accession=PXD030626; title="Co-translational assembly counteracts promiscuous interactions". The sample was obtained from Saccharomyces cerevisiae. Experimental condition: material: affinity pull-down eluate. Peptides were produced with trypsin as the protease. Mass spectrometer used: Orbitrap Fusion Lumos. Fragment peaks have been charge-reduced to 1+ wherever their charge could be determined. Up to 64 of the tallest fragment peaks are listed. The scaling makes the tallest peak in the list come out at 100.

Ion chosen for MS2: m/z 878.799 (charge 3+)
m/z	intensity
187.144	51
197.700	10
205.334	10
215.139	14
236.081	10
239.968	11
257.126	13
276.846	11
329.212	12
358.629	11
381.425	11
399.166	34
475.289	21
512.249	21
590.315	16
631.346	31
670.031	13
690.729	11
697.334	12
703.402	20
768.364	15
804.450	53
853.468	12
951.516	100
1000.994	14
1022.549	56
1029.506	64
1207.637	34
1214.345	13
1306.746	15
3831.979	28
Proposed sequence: TIPVSIYAPWDIANAAFTLDTVQK
Reliability: good
Competing matches: none
PTMs: none
Chemical formula: C123H188N28O36
Backbone bonds with an ion: 8 of 23
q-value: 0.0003
From protein: Protein TMA108 (TMA108, P40462)
Species: Saccharomyces cerevisiae
Precursor neutral mass: 2633.375 Da
Ions assigned:
187.144	51	a2
197.700	10	unknown
205.334	10	unknown
215.139	14	b2
236.081	10	unknown
239.968	11	unknown
257.126	13	int ANA
276.846	11	unknown
329.212	12	unknown
358.629	11	unknown
381.425	11	unknown
399.166	34	int PWD
475.289	21	y4
512.249	21	int PWDI
590.315	16	y5
631.346	31	int PVSIYA
670.031	13	unknown
690.729	11	unknown
697.334	12	int PWDIAN
703.402	20	y6
768.364	15	unknown
804.450	53	y7
853.468	12	unknown
951.516	100	y8
1000.994	14	unknown
1022.549	56	y9
1029.506	64	unknown
1207.637	34	y11
1214.345	13	unknown
1306.746	15	unknown
3831.979	28	unknown